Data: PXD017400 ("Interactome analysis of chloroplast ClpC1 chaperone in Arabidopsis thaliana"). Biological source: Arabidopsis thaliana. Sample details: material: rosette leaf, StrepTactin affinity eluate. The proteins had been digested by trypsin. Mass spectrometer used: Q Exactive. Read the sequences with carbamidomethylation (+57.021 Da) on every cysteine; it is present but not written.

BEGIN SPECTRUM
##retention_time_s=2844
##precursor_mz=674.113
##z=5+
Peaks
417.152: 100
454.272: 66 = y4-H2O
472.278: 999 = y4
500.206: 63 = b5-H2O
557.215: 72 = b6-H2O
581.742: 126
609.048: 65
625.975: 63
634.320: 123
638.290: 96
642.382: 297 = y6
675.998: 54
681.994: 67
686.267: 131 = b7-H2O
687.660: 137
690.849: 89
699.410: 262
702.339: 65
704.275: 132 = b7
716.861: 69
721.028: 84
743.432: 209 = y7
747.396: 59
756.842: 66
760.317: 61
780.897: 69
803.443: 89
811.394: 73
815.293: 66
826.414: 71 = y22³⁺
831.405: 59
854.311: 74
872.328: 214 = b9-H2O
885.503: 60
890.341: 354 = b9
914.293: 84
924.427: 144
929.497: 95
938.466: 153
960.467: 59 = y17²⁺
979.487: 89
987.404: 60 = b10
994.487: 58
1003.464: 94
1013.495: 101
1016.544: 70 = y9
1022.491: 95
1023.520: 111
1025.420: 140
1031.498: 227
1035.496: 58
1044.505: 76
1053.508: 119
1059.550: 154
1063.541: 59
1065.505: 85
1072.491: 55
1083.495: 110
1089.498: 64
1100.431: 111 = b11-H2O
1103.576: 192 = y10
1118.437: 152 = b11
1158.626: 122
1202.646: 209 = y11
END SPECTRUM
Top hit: AESETGEEGPMVTESDIQHIVSSWTGIPVEK + an aluminium ion in place of three protons (+23.958 Da) (site open), 40%
Precursor neutral mass: 3365.529 Da